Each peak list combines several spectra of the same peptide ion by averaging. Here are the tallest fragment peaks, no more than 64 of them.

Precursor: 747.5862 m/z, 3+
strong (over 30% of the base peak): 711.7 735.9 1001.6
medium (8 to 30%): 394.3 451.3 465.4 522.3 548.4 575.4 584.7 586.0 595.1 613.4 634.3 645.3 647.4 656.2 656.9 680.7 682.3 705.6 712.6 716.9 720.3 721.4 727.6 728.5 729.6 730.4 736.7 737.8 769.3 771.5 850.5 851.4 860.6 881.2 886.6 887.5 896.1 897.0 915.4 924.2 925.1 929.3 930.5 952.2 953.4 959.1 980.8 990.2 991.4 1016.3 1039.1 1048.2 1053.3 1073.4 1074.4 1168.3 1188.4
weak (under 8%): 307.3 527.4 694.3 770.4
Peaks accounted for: 307.3 y2+, 394.3 y3+, 451.3 y4+, 465.4 y8++, 522.3 y5+, 527.4 b9++, 584.7 b10++, 613.4 b11++, 634.3 b5+, 645.3 y12++, 656.9 b12++, 680.7 y13++, 682.3 y6+, 769.3 y7+, 770.4 y7+ iso1, 881.2 b7+, 896.1 b16++, 929.3 y8+, 990.2 y18++, 1016.3 y9+, 1053.3 b9+, 1073.4 y10+, 1074.4 y10+ iso1, 1168.3 b10+, 1188.4 y11+
Best candidate: M(+15.99)DPNC(+57.02)SC(+57.02)ATDGSC(+57.02)SC(+57.02)AGSC(+57.02)K (99%)
Molecular formula: C79H129N27O37S6
Theoretical neutral mass: 2239.7367 Da
Bonds covered: 14 of 19
From protein: Metallothionein-2 (Mt2, P04355)
Taxon: Rattus norvegicus
Order not shown by the fragments: M1-D2, P3-C5, S6-C7, C19-K20

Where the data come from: The sample derives from Rattus norvegicus. Peptides were fragmented with CID. Low-resolution MS/MS; allow 0.5 m/z on fragment masses.